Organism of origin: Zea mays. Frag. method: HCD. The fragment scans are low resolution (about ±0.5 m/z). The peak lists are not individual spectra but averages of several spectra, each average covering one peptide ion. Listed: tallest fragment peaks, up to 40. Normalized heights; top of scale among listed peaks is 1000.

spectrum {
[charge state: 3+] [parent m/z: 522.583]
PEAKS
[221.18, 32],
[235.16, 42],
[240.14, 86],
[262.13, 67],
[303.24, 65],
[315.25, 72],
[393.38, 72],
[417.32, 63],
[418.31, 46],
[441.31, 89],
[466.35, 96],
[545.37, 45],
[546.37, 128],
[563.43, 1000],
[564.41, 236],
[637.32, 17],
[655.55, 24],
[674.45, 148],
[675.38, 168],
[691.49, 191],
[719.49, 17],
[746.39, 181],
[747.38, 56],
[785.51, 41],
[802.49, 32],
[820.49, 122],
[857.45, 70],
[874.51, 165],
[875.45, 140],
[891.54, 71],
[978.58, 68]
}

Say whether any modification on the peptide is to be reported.
The answer is no.

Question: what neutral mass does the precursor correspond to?
By the relation M = (m/z − 1.00728) × 3, M is 1564.727 Da.

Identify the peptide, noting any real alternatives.
THSDFSAEQPYRK (0.98)

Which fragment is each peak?
303.24,y2+
466.35,y3+
563.43,y4+
691.49,y5+
820.49,y6+
891.54,y7+
978.58,y8+
441.31,b4+
675.38,b6+
746.39,b7+
545.37,y4-H2O+
546.37,y4-NH3+
674.45,y5-NH3+
802.49,y6-H2O+
874.51,y7-NH3+
655.55,y11-H2O++
857.45,b8-H2O+
564.41,y4+ isotope
747.38,b7+ isotope

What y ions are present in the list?
y2, y3, y4, y5, y6, y7 and y8.

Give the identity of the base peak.
Assignment for m/z 563.43: y4+, i.e. the last 4 residues (PYRK), charge 1+.